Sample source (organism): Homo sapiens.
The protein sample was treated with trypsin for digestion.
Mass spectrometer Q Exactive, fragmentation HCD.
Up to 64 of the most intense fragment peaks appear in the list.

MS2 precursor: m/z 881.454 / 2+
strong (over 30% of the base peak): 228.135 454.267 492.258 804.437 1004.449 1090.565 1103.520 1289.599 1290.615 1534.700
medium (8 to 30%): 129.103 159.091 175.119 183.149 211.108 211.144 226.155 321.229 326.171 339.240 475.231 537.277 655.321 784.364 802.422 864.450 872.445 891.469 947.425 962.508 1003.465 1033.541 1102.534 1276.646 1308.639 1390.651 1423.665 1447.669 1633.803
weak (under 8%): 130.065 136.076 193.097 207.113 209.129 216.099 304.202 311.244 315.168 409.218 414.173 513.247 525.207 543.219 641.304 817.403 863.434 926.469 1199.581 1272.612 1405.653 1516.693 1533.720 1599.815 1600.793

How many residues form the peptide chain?
Residues: 16.

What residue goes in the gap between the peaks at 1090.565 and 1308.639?
The difference is 218.074, which corresponds to tryptophan (W) with dioxidation, residue mass 218.069.

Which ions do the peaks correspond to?
175.119 = y1 +R | 409.218 = y3 +SF | 537.277 = y4 +Q | 804.437 = y7 +PAV | 891.469 = y8 +S | 962.508 = y9 +A | 1033.541 = y10 +A | 1090.565 = y11 +G | 1308.639 = y12 +W[Dioxidation] | 1423.665 = y13 +D | 1633.803 = y15 +PI | 817.403 = y15++ | 226.155 = b2 +KP | 339.240 = b3 +I | 454.267 = b4 +D | 1290.615 = y12-H2O | 1405.653 = y13-H2O | 209.129 = b2-NH3 | 321.229 = b3-H2O | 311.244 = a3 | 872.445 = parent-H2O++ | 183.149 = int. PI-CO | 211.144 = int. PI | 216.099 = int. QS | 228.135 = int. VQ | 315.168 = int. VQS | 326.171 = int. PID | 159.091 = imm. W

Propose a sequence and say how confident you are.
KPIDW[Dioxidation]GAASPAVQSFR (very likely)